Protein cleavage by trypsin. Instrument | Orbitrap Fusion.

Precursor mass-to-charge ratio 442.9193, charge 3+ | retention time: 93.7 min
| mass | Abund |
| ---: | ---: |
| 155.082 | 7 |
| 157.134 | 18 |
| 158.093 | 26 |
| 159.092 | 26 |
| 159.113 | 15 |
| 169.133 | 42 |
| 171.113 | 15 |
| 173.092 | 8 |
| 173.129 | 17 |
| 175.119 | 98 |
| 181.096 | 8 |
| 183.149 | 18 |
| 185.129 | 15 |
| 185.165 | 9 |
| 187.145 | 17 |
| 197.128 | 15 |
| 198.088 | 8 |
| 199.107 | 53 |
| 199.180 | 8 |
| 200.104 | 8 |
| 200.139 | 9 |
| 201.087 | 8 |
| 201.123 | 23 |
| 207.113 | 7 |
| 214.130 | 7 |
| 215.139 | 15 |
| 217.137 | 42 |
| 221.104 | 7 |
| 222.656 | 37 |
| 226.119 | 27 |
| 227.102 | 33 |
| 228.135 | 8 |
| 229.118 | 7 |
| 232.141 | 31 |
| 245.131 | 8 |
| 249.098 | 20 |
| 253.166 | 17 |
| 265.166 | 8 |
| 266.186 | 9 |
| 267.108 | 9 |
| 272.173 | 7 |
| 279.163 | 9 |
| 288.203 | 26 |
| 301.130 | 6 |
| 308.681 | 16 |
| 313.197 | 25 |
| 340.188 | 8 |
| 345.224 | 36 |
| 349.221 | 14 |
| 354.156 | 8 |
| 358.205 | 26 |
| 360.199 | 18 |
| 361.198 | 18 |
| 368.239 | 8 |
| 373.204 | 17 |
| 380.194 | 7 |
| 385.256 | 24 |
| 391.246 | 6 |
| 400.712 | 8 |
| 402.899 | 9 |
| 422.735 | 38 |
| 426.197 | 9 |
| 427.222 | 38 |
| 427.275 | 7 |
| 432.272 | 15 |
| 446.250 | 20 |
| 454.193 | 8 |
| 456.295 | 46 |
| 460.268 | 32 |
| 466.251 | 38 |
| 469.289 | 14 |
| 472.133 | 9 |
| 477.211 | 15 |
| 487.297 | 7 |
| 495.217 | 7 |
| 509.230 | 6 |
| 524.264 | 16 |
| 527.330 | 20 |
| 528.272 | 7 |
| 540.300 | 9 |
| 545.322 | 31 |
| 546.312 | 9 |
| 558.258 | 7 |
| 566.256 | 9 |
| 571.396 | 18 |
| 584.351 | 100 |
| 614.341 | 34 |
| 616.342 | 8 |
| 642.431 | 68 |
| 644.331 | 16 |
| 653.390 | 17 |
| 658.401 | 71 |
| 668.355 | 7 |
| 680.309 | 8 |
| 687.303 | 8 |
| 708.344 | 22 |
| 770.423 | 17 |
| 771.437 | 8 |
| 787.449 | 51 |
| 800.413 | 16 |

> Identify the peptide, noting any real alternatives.
VGRFPWGAALRP
Confidence in the match: 0.99

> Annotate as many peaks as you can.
{"272.173": "y2", "385.256": "y3", "456.295": "y4", "527.330": "y5", "584.351": "y6", "770.423": "y7", "614.341": "y11(2+)", "313.197": "b3", "460.268": "b4", "279.163": "b5(2+)", "800.413": "b7", "400.712": "b7(2+)", "540.300": "b5-NH3", "427.222": "b8-H2O(2+)", "432.272": "a4", "200.104": "int(GAA)", "361.198": "int(GRF)", "159.092": "W immonium"}

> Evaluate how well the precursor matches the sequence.
Against the calculated m/z of 442.9192, the error is +0.3 ppm.

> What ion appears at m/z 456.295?
The annotation at m/z 456.295 is y4, which stands for the last 4 residues (ALRP), charge 1+.

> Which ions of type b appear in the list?
b3, b4, b5 and b7.

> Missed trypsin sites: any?
Number missed: 1, directly after R3.